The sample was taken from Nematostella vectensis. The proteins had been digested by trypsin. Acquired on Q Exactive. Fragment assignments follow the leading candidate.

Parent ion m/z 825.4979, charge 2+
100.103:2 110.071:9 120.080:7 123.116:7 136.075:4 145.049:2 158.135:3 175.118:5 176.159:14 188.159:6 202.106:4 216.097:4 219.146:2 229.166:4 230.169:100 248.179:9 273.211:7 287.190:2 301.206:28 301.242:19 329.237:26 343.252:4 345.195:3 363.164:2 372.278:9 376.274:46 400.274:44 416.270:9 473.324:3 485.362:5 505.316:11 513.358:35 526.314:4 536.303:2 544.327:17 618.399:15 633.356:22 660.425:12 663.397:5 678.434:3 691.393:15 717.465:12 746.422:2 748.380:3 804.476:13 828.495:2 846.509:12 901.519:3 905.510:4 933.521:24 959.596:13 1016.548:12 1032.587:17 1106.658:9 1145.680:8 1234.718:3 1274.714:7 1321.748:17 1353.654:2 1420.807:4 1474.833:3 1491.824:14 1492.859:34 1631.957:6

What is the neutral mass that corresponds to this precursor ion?
The value is 1648.981 Da, the product of (m/z − 1.00728) and 2.

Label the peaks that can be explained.
230.17 [intact tag] | 376.27 [y1] | 329.24 [b1] | 933.52 [b6] | 301.24 [a1] | 1321.75 [y9] | 1032.59 [b7] | 544.33 [b3] | 618.40 [y3] | 691.39 [b4] | 804.48 [b5] | 959.60 [y6] | 846.51 [y5] | 717.47 [y4] | 505.32 [y2] | 1106.66 [y7] | 416.27 [b2] | 1145.68 [b8] | 1274.71 [b9] | 120.08 [immonium F] | 663.40 [a4] | 216.10 [int. SQ] | 526.31 [b3-H2O] | 1234.72 [y8] | 828.50 [y5-H2O] | 363.16 [int. SQF]

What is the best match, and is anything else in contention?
{"[+229.1629]-VSQFLEVLEK[+229.1629]": 0.99}

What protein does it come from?
Conserved oligomeric Golgi complex subunit 8 (NEMVEDRAFT_v1g175156, A7SWX3), residues 309 to 318.